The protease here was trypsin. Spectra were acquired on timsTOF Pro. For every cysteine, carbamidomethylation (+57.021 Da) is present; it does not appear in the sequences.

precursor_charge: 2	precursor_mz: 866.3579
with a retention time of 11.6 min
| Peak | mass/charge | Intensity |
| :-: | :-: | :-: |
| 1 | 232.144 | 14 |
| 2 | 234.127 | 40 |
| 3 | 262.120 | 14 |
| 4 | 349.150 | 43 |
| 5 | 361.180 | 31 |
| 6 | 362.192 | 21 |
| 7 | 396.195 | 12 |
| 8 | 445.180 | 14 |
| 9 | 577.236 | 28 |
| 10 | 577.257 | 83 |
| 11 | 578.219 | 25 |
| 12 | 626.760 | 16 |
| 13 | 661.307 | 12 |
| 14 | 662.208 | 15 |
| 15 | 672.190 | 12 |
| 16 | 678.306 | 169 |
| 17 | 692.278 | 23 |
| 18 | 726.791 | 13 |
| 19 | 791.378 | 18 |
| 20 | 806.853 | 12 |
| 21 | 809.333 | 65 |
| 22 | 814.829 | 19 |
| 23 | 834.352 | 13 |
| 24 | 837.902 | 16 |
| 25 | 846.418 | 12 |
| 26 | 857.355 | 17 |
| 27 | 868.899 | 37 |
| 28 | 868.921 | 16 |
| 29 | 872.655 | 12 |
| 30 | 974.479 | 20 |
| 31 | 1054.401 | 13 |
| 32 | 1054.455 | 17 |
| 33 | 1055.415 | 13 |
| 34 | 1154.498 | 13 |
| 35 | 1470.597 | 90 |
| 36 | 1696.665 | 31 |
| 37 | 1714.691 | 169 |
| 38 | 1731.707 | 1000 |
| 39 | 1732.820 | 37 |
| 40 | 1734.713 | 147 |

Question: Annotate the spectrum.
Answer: {"232.144": "y2 +GR", "361.180": "y3 +E", "577.257": "y5 +SE", "678.306": "y6 +T", "791.378": "y7 +I", "396.195": "y7++", "1154.498": "y10 +TM[Oxidation]D", "692.278": "y12++ +ND", "1470.597": "y13 +S", "809.333": "y14++ +F", "262.120": "b2 +NF", "349.150": "b3 +S", "578.219": "b5 +ND", "1054.401": "b9", "626.760": "y11-NH3++", "726.791": "y13-H2O++", "445.180": "b4-H2O", "234.127": "a2", "857.355": "precursor-H2O++", "1731.707": "precursor"}

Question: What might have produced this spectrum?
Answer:
#1 NFSNDTM[Oxidation]DITSEEGR [near certain]

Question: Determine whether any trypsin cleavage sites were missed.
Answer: The peptide contains none.